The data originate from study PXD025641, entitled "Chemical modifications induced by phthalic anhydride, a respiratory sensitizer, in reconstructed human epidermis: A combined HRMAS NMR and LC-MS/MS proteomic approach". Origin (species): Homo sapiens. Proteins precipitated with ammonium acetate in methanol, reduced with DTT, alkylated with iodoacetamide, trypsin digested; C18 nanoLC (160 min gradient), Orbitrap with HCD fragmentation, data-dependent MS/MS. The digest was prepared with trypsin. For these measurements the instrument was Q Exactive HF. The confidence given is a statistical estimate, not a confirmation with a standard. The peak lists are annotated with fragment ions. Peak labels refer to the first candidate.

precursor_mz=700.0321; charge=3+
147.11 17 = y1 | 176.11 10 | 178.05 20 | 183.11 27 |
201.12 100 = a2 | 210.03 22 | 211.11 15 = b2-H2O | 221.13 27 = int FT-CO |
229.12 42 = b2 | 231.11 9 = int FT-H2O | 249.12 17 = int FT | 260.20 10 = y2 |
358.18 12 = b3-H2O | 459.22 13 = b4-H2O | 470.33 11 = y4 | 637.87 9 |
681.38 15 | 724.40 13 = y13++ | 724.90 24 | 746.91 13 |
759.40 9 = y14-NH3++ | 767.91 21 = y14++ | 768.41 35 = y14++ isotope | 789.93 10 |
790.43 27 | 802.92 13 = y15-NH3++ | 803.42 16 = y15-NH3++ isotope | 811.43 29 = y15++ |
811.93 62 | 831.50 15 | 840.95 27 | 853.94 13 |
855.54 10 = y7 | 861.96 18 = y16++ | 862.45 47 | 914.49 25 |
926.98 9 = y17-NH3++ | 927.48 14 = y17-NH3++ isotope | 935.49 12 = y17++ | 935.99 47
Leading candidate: EVFTSSSSSSSR[Deamidated]QTRPILK (medium, 75%) or EVFTSSSSSSSRQTR[Deamidated]PILK (very low, 5%) or another sequence or form (very low, 20%)
The site of the modification is ambiguous.